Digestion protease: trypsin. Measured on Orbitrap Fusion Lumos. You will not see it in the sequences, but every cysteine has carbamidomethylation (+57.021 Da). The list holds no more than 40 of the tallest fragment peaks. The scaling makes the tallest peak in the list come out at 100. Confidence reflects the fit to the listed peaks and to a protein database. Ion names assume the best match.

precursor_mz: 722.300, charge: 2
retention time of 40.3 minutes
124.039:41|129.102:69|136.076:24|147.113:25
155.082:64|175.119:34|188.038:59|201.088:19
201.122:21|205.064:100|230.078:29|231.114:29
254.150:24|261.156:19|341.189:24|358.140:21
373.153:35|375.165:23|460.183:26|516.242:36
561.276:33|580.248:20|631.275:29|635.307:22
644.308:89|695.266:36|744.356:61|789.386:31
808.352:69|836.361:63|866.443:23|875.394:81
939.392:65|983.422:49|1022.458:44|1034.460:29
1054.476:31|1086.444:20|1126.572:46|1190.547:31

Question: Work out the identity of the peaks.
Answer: [(175.119, "y(1)"), (695.266, "y(5)"), (808.352, "y(6)"), (939.392, "y(7)"), (358.140, "b(4)"), (516.242, "y(4)-CH4SO"), (744.356, "y(6)-CH4SO"), (875.394, "y(7)-CH4SO"), (1022.458, "y(8)-CH4SO")]

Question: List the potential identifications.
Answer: GANDFMLDEM(ox)ER
How sure: 0.99

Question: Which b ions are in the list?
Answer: b4.

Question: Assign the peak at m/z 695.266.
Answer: Assignment for m/z 695.266: y(5), i.e. the last 5 residues (DEMER), charge 1+.

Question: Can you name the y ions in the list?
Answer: y1, y5, y6 and y7.

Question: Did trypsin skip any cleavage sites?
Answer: Missed cleavages: none.